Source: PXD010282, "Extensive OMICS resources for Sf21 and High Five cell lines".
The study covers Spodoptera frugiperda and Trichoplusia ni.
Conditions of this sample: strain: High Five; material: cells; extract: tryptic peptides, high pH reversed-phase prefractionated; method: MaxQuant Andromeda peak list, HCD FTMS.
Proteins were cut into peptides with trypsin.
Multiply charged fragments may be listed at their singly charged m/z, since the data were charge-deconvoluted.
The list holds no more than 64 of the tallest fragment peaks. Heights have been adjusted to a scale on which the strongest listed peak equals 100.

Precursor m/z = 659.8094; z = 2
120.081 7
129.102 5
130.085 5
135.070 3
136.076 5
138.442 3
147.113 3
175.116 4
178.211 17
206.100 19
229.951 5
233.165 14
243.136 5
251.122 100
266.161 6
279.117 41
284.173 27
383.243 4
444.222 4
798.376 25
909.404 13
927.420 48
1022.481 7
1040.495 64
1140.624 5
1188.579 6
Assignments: y1 147.113; y2 284.173; y3 383.243; y7 798.376; y8 927.420; y9 1040.495; b2 279.117; y1-H2O 129.102; y1-NH3 130.085; y2-H2O 266.161; y8-H2O 909.404; a2 251.122; LE internal 243.136; imm. F 120.081
Candidate peptides:
* MFLEDDNAVHK, very high, 99%
Chemical formula: C57H87N15O19S; Matched intensity: 79%; Bonds covered: 6 of 10; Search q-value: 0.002; Order not shown by the fragments: M1-F2, D5-A8